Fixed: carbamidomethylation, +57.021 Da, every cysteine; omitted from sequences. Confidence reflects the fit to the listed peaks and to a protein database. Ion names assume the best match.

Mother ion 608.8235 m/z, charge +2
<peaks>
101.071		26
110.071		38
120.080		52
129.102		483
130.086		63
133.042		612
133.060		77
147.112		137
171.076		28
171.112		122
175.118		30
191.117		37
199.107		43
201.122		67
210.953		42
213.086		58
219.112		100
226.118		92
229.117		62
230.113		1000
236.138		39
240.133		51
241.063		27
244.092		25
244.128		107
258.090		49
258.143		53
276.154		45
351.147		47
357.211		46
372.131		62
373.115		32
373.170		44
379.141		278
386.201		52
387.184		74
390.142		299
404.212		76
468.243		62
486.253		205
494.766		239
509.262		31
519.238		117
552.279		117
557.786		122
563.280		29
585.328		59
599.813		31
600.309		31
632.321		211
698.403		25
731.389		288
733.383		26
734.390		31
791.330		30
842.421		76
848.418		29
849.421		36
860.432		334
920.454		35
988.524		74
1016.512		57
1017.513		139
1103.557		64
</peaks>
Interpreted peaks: 101.07 is Q immonium; 129.10 is y1-H2O; 130.09 is y1-NH3; 147.11 is y1; 201.12 is a2; 229.12 is b2; 258.14 is y2-H2O; 276.15 is y2; 357.21 is b3; 373.17 is internal-DKE; 386.20 is y3-H2O; 387.18 is y3-NH3; 404.21 is y3; 468.24 is b4-H2O; 486.25 is b4; 494.77 is y8 2+; 519.24 is y4; 552.28 is y9 2+; 599.81 is parent-H2O 2+; 600.31 is parent-NH3 2+; 632.32 is y5; 698.40 is b6; 731.39 is y6; 842.42 is y7-H2O; 860.43 is y7; 988.52 is y8; 1103.56 is y9
Candidates, best first:
1) LDKEVLDQEK, 99%
PTMs: none; Chemical formula: C52H89N13O20; Calculated monoisotopic mass: 1215.6347 Da; Share of listed intensity explained: 44%; Backbone bonds with an ion: 9 of 9; Protein: Rootletin-like isoform X1 (LOC116290534, A0A6P8HCS5); Position in protein: 740-749; Measured neutral mass: 1215.632 Da

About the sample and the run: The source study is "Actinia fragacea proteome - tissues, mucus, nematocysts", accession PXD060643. The material is from Actinia fragacea. Recorded for this sample: extract: SDT buffer protein extract, trypsin digest. The proteins were cleaved with trypsin. The mass spectrometer used for acquisition was Q Exactive HF.